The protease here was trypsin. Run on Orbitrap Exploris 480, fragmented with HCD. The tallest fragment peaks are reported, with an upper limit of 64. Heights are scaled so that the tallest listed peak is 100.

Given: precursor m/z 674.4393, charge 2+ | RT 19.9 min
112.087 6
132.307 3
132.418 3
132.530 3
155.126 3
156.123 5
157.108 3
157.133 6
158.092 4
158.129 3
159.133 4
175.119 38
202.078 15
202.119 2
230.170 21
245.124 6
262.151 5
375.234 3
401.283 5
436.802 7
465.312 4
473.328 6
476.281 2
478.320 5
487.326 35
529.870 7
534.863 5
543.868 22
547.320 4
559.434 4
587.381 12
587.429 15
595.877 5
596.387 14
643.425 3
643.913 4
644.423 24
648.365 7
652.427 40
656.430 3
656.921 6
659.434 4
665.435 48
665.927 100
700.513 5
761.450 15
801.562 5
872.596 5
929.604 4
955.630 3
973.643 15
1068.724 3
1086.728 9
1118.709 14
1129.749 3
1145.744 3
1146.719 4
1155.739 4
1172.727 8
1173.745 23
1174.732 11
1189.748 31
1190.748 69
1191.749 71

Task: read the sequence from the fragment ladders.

From precursor m/z 674.4393 and charge 2+, the neutral mass comes to 1346.864 Da.

From a start of water plus a proton (19.018), the y ions read from the C-terminal end:
y1 175.119: +156.101 = R
y2 262.151: +87.032 = S
y3 375.234: +113.083 = L/I
y4 476.281: +101.047 = T
y5 547.320: +71.039 = A
y6 648.365: +101.045 = T
y7 761.450: +113.085 = L/I
Delta (MH+ - last y): 586.42 = K(+229.16) with the terminal +229.16

b series from the N-terminal end, starting value H+ (1.007):
b1 587.429: +586.422 = K(+229.16) with the terminal +229.16
b2 700.513: +113.084 = L/I
b3 801.562: +101.049 = T
b4 872.596: +71.034 = A
b5 973.643: +101.047 = T
b6 1086.728: +113.085 = L/I
Step from the last b ion to MH+ less water: 243.13 = tentatively R + S, order unknown

(+229.16)-K(+229.16)LTATISR matches; calculated mass 1346.865 Da. The mass differences alone cannot distinguish L from I.

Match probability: 0.99
Fragment annotation: 175.12 -> y1, 262.15 -> y2, 375.23 -> y3, 476.28 -> y4, 547.32 -> y5, 648.37 -> y6, 761.45 -> y7, 587.43 -> b1, 700.51 -> b2, 801.56 -> b3, 872.60 -> b4, 436.80 -> b4(2+), 973.64 -> b5, 487.33 -> b5(2+), 1086.73 -> b6, 543.87 -> b6(2+), 587.38 -> b7(2+), 157.11 -> y1-H2O, 158.09 -> y1-NH3, 245.12 -> y2-NH3, 955.63 -> b5-H2O, 478.32 -> b5-H2O(2+), 1068.72 -> b6-H2O, 534.86 -> b6-H2O(2+), 1155.74 -> b7-H2O, 559.43 -> a1, 665.44 -> p-H2O(2+), 665.93 -> p-NH3(2+), 112.09 -> imm(R-NH3), 230.17 -> intact tag